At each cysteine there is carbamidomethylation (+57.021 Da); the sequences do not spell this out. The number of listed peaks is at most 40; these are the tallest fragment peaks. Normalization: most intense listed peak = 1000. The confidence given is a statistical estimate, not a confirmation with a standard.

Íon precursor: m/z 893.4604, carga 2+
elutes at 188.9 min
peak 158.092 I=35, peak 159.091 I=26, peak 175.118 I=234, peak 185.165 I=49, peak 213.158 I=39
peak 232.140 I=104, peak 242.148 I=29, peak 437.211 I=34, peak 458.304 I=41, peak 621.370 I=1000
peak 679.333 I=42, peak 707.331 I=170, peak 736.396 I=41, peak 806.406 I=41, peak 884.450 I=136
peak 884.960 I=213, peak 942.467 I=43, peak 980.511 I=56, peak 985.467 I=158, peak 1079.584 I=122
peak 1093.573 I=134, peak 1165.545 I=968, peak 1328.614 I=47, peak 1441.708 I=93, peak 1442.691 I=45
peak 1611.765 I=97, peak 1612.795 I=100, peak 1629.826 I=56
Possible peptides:
1. AGVSQLEVPFDYLIGR, carrying a sodium ion in place of a proton (+21.982 Da) at an undetermined site [0.90]
From protein: DNA-directed RNA polymerase subunit beta (rpoB, Q51561)
Taxon: Pseudomonas aeruginosa
Precursor neutral mass: 1784.906 Da
What each peak is:
y1+ 175.118
y2+ 232.140
y4+ 458.304
y5+ 621.370
y6+ 736.396
y8+ 980.511
y9+ 1079.584
b7+ 707.331
b8+ 806.406
b11+ 1165.545
b12+ 1328.614
y1-NH3+ 158.092
a7+ 679.333
parent-H2O++ 884.450
internal-QL 242.148

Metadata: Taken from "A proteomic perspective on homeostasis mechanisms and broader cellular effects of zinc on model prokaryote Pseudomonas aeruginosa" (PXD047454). Biological source: Pseudomonas aeruginosa PAO1. Sample conditions: material: cells; medium: M9 minimal medium; time: 16 h (mid-log phase). Proteolysis was carried out with trypsin. MS/MS acquired on Q Exactive.